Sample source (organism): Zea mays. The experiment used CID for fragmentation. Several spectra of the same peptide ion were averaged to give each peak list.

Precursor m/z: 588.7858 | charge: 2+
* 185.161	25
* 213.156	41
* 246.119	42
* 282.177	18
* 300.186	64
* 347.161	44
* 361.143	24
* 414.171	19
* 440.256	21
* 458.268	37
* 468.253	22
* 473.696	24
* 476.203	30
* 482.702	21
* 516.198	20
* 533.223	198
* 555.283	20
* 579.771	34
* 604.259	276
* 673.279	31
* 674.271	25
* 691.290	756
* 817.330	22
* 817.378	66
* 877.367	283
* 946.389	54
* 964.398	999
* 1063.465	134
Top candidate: IVSWSAGEGDR
Reliability: secure, 99%
Alternative assignments: -
Modified residues: none; Calculated mass: 1175.5571 Da; Backbone bonds with an ion: 8 of 10
Assigned peaks:
* 185.161	25 <a2>
* 213.156	41 <b2>
* 246.119	42 <unassigned>
* 282.177	18 <b3-18>
* 300.186	64 <b3>
* 347.161	44 <y3>
* 361.143	24 <int SWS>
* 414.171	19 <unassigned>
* 440.256	21 <unassigned>
* 458.268	37 <unassigned>
* 468.253	22 <b4-18>
* 473.696	24 <y9-18(2+)>
* 476.203	30 <y4>
* 482.702	21 <y9(2+)>
* 516.198	20 <y5-17>
* 533.223	198 <y5>
* 555.283	20 <b5-18>
* 579.771	34 <precursor-18(2+)>
* 604.259	276 <y6>
* 673.279	31 <y7-18>
* 674.271	25 <y7-18 iso1>
* 691.290	756 <y7>
* 817.330	22 <unassigned>
* 817.378	66 <unassigned>
* 877.367	283 <y8>
* 946.389	54 <y9-18>
* 964.398	999 <y9>
* 1063.465	134 <y10>